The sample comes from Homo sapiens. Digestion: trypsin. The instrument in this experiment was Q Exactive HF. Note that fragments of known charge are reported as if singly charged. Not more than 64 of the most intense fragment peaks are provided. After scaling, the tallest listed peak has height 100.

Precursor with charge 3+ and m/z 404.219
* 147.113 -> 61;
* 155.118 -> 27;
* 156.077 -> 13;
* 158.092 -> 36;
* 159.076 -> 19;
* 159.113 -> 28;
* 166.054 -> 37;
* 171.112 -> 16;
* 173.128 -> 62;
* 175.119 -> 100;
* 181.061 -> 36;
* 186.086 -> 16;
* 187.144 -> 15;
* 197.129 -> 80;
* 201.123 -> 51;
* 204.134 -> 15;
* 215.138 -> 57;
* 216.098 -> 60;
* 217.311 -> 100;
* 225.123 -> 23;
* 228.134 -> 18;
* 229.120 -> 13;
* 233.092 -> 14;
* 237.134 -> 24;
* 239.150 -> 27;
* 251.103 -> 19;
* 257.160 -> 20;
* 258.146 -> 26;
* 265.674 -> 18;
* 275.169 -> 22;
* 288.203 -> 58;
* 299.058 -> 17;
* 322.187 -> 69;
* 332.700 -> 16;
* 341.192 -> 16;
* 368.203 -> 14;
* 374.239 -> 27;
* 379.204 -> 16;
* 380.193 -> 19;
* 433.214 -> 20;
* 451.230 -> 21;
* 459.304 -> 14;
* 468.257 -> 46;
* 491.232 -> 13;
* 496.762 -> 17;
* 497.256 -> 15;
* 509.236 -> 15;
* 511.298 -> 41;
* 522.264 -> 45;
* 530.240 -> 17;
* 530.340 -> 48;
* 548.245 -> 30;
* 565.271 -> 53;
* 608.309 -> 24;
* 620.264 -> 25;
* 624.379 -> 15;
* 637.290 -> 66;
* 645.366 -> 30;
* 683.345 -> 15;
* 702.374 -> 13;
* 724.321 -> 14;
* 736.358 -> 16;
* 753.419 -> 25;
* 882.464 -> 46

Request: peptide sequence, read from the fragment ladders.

With a charge of 3+, the precursor at m/z 404.219 amounts to 1209.635 Da as a neutral molecule.

y series (read from the C-terminus; start 19.018, water plus a proton):
y1 147.113: +128.095 = K
y2 275.169: +128.056 = Q
y3 374.239: +99.070 = V
y4 511.298: +137.059 = H
y5 624.379: +113.081 = L/I
y6 753.419: +129.040 = E
y7 882.464: +129.045 = E
MH+ minus the last y ion: 328.18 = a gap, left open

Putting the steps together: (328.18 Da)EELHVQK. This is not a full sequence. Leu and Ile weigh the same, so both are written L.

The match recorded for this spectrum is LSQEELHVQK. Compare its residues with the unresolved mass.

LSQ weighs 328.175, for the gap of 328.18.
Its calculated mass is 1209.635 Da, and the precursor gives 1209.635.

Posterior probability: 0.99
Annotation:
147.113 y1+
275.169 y2+
374.239 y3+
511.298 y4+
624.379 y5+
753.419 y6+
882.464 y7+
201.123 b2+
257.160 y2-H2O+
258.146 y2-NH3+
496.762 y8-H2O++
497.256 y8-NH3++
173.128 a2+
380.193 internal ELH
509.236 internal EELH